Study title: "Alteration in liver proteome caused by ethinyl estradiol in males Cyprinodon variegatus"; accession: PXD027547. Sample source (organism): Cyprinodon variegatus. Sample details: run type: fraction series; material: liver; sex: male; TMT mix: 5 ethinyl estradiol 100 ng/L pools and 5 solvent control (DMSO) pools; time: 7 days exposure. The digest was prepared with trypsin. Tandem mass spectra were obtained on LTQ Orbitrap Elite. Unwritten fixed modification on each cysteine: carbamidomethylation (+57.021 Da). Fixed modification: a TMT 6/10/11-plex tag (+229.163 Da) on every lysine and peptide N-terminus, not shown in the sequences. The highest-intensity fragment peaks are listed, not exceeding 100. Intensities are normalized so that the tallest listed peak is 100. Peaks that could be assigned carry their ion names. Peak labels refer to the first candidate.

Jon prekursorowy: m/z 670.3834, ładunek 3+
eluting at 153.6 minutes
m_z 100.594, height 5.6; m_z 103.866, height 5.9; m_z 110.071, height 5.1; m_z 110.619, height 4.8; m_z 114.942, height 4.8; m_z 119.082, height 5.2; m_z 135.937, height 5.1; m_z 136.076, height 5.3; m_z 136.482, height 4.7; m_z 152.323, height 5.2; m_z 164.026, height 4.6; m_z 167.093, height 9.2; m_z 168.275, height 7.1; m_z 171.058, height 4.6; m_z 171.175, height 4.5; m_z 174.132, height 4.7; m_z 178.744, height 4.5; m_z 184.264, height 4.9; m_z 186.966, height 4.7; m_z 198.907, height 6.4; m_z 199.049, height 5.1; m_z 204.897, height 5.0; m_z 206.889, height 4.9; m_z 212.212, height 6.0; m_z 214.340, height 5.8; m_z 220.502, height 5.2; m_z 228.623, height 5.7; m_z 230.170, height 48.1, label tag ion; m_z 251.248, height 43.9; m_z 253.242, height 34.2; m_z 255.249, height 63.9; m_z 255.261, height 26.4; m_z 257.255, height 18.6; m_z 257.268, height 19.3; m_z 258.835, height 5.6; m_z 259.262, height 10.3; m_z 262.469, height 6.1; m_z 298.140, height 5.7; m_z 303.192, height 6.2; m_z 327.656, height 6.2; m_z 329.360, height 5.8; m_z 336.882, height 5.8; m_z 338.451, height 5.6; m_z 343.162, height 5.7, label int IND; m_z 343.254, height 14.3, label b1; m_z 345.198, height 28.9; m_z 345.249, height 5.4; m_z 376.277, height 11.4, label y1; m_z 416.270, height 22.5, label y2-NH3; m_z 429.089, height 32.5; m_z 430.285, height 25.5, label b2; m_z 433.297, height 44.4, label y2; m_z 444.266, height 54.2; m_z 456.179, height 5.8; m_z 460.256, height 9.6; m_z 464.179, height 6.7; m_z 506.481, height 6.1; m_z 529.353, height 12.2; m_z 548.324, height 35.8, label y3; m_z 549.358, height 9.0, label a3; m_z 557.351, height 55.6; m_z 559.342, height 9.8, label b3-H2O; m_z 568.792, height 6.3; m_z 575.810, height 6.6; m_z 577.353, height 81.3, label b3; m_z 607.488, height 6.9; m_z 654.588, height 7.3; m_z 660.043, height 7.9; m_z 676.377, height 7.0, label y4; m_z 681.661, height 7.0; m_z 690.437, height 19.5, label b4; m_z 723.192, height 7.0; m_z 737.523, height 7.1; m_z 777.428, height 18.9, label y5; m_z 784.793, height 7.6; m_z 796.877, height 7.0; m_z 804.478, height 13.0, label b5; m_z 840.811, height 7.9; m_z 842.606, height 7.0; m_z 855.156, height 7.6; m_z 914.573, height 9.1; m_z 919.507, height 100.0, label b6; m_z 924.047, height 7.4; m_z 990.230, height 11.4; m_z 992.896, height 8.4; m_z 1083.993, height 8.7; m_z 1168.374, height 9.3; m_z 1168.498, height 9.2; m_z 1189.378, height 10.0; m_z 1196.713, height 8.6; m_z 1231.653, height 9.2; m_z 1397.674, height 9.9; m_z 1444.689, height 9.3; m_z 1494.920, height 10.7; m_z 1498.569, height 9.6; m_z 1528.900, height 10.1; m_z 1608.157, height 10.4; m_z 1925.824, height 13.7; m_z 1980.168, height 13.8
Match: LSFINDLTVTQDGK
How sure: very high
PTMs: only the fixed ones; Formula: C84[13C]8H151N19[15N]2O28; Monoisotopic mass: 2008.1247 Da; Share of listed intensity explained: 34%; Cleavages seen: 11 of 13; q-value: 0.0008